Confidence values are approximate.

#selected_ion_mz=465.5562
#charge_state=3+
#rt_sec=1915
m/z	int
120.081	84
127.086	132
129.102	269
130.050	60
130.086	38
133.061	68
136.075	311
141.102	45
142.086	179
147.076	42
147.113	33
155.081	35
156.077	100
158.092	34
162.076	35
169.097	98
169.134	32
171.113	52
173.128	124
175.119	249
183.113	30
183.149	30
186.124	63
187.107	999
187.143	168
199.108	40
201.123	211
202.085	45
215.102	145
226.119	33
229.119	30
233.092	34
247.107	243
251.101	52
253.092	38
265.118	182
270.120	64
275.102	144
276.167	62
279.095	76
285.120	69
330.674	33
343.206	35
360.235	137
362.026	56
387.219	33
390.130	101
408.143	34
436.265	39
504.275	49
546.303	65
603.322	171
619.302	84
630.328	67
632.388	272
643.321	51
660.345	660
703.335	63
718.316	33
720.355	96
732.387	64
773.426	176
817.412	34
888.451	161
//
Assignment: DVEYDLGGGEGKR - high, 99%
Chemical formula: C58H91N17O23
Calculated mass: 1393.6474 Da
Precursor error: -0.4 ppm
Backbone bonds with an ion: 8 of 12
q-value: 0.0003
Specificity: one end was not made by the enzyme
Peak assignments: 136.075 immonium Y | 158.092 y(1)-NH3 | 171.113 internal-LG | 175.119 y(1) | 186.124 internal-GK | 187.107 a(2) | 201.123 internal-VE-CO | 215.102 b(2) | 229.119 internal-VE | 251.101 internal-YD-CO | 279.095 internal-YD | 330.674 y(7)(2+) | 343.206 y(3)-NH3 | 360.235 y(3) | 387.219 y(8)(2+) | 390.130 internal-EYD-H2O | 408.143 internal-EYD | 546.303 y(5) | 603.322 y(6) | 643.321 y(7)-NH3 | 660.345 y(7) | 773.426 y(8) | 888.451 y(9)

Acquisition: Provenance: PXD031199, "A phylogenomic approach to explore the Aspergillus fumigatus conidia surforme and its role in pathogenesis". Conditions of this sample: material: conidial surface peptides (trypsin shaving); medium: potato dextrose agar. Digested with trypsin. Measurements were performed with Q Exactive HF as the instrument.